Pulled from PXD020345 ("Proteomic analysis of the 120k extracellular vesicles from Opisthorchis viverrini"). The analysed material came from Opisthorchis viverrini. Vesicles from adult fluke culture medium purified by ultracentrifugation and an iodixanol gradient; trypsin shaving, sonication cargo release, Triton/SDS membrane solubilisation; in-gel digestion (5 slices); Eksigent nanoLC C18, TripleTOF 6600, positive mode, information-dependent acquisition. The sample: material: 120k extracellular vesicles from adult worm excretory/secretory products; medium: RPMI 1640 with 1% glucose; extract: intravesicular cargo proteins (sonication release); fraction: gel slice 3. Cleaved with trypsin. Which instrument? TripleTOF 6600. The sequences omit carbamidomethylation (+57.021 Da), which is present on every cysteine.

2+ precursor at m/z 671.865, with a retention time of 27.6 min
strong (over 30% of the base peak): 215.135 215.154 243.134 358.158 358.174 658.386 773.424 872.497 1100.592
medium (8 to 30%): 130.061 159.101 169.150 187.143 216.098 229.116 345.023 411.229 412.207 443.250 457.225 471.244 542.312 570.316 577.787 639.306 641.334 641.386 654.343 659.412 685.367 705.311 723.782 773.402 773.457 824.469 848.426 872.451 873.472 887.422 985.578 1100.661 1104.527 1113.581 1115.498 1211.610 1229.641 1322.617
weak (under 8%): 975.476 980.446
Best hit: IEDLVDGALNGVK, almost certain, 99%
Molecular formula: C58H99N15O21 | Bonds covered: 6 of 12 | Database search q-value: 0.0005 | Protein: Uncharacterized protein (T265_11757, A0A074YXT6) | Location: 105-117 | Observed mass: 1341.715 Da | Stretches of unproven order: G7-K13
Assigned peaks: 215.135 (a2), 229.116 (int. DL), 243.134 (b2), 358.158 (b3), 443.250 (a4), 457.225 (int. EDLV), 471.244 (b4), 570.316 (b5), 641.386 (y7-NH3), 658.386 (y7), 685.367 (b6), 773.424 (y8), 872.497 (y9), 985.578 (y10), 1100.592 (y11), 1211.610 (y12-H2O), 1229.641 (y12)